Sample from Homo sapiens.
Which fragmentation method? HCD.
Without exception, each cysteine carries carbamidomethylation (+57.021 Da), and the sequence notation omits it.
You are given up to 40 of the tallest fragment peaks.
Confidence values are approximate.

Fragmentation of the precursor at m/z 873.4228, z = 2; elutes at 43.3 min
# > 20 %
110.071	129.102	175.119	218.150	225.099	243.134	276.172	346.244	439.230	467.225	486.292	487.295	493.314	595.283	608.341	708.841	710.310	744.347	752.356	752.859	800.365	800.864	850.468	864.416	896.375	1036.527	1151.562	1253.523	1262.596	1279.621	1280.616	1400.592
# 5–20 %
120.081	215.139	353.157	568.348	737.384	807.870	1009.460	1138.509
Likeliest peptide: LESHQDADIEDFKAK
Posterior probability: 99%
PTMs: none
Calculated mass: 1744.8268 Da
Precursor mass error: +2.4 ppm
Matched intensity: 91%
Cleavages seen: 12 of 14
Organism: Homo sapiens
Residues whose order the peaks leave open: L1-E2, A7-D8
Assigned peaks:
- y2, 218.150
- y3, 346.244
- y4, 493.314
- y5, 608.341
- y6, 737.384
- y7, 850.468
- y9, 1036.527
- y10, 1151.562
- y11, 1279.621
- y12++, 708.841
- y13++, 752.356
- b2, 243.134
- b4, 467.225
- b5, 595.283
- b6, 710.310
- b8, 896.375
- b9, 1009.460
- b10, 1138.509
- b11, 1253.523
- b12, 1400.592
- b14++, 800.365
- y1-H2O, 129.102
- y11-NH3, 1262.596
- y14-H2O++, 807.870
- a2, 215.139
- a4, 439.230
- parent-H2O++, 864.416
- internal SH, 225.099
- internal FK, 276.172
- internal SHQ, 353.157
- imm H, 110.071
- imm F, 120.081
- y13++ isotope, 752.859
- b14++ isotope, 800.864
- y11 isotope, 1280.616